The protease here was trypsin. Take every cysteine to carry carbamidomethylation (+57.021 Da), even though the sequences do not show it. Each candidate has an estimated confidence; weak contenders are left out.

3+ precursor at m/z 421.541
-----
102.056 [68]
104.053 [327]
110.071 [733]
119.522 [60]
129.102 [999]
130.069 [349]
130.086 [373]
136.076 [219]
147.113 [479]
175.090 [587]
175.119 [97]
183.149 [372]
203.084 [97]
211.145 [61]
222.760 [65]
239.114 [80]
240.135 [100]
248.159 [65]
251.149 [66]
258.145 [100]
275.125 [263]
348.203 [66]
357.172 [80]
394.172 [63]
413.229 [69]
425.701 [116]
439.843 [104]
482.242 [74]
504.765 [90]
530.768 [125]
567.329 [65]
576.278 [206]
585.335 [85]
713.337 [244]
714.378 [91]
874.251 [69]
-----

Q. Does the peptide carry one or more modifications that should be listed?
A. Nope.

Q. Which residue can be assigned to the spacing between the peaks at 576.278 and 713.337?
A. A difference of 137.059 is observed; it matches histidine (H), residue mass 137.059.

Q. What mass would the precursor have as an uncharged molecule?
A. 1261.601 Da [(m/z − 1.00728) × 3].

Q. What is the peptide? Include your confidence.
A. {"MAPLHHHYEK": "very high, 99%"}

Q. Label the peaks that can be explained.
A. immonium E at 102.056, immonium M at 104.053, immonium H at 110.071, y(1)-H2O+ at 129.102, y(2)-NH3++ at 130.069, y(1)-NH3+ at 130.086, immonium Y at 136.076, y(1)+ at 147.113, a(2)+ at 175.090, int(PL-CO) at 183.149, b(2)+ at 203.084, int(PL) at 211.145, int(LH) at 251.149, y(2)-H2O+ at 258.145, int(HH) at 275.125, int(PLH) at 348.203, y(5)++ at 357.172, y(6)++ at 425.701, y(7)++ at 482.242, y(8)++ at 530.768, y(4)+ at 576.278, y(5)+ at 713.337

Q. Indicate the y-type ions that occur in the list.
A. y1, y4, y5, y6, y7 and y8.

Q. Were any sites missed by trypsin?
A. No.

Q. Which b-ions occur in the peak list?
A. b2.

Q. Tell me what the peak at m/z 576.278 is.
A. That peak, m/z 576.278, is y(4)+: the last 4 residues (HYEK), charge 1+.